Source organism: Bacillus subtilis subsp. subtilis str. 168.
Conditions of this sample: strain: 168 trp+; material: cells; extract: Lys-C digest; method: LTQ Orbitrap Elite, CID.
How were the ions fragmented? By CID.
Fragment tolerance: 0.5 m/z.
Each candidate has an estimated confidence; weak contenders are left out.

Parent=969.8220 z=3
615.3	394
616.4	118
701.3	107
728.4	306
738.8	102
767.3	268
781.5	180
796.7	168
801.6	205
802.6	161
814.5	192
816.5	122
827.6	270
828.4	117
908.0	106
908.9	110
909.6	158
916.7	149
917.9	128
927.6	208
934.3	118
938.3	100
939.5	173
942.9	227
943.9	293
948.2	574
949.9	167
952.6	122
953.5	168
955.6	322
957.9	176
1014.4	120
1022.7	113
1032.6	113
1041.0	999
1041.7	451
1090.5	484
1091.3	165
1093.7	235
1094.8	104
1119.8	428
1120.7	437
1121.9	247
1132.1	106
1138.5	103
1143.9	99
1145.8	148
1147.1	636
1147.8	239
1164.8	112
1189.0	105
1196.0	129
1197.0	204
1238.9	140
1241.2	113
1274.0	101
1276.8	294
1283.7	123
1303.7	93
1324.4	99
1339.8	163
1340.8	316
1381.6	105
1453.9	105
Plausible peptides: {"[Carbamyl]-IGSLVSQC[Carbamidomethyl]MKEPVQDVAIQYEGTIAK": "30%"}
Ion assignments:
- b7, 728.4
- y7, 781.5
- y15 2+, 816.5
- b16 2+, 908.0
- y8, 909.6
- b17 2+, 943.9
- y9, 1022.7
- y19 2+, 1090.5
- y10, 1093.7
- y10 isotope, 1094.8
- b20 2+ or y20-H2O 2+, 1145.8
- b10, 1147.8
- b22 2+ or y22-H2O 2+, 1238.9
- b11, 1276.8
- b25 2+, 1381.6